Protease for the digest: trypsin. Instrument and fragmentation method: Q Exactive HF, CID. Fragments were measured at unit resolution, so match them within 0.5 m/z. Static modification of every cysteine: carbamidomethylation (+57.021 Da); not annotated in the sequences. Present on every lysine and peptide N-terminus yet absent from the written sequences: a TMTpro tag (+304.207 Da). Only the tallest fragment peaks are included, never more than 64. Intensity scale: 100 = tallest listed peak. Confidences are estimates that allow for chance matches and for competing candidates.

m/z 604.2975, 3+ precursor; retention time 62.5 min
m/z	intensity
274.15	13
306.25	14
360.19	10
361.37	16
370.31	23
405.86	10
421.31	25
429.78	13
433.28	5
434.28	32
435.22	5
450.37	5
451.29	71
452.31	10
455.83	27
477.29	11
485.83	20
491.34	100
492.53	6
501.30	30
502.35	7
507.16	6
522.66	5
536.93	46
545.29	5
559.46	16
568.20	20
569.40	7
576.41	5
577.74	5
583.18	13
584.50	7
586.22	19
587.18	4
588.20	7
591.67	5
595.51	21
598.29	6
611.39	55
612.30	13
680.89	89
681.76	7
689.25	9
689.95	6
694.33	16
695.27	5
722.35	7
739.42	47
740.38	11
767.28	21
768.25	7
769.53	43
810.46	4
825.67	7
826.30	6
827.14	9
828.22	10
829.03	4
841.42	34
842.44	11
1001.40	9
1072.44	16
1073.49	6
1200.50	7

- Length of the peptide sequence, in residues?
  Number of residues: 9.

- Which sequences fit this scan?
  - EPYM(ox)CAQCK [99%]

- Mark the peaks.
  306.25 -> y2^2; 370.31 -> y3^2; 405.86 -> y4^2; 421.31 -> b4^2; 433.28 -> y1-18; 434.28 -> b1; 435.22 -> b1 isotope; 451.29 -> y1; 452.31 -> y1 isotope; 485.83 -> y5^2; 501.30 -> b5^2; 536.93 -> b6^2; 559.46 -> y6^2; 611.39 -> y2; 612.30 -> y2 isotope; 680.89 -> b8^2; 689.25 -> y8^2; 694.33 -> b3; 695.27 -> b3 isotope; 722.35 -> y3-17; 739.42 -> y3; 740.38 -> y3 isotope; 810.46 -> y4; 841.42 -> b4; 842.44 -> b4 isotope; 1001.40 -> b5; 1072.44 -> b6; 1073.49 -> b6 isotope; 1200.50 -> b7

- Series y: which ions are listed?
  y1, y2, y3, y4, y5, y6 and y8.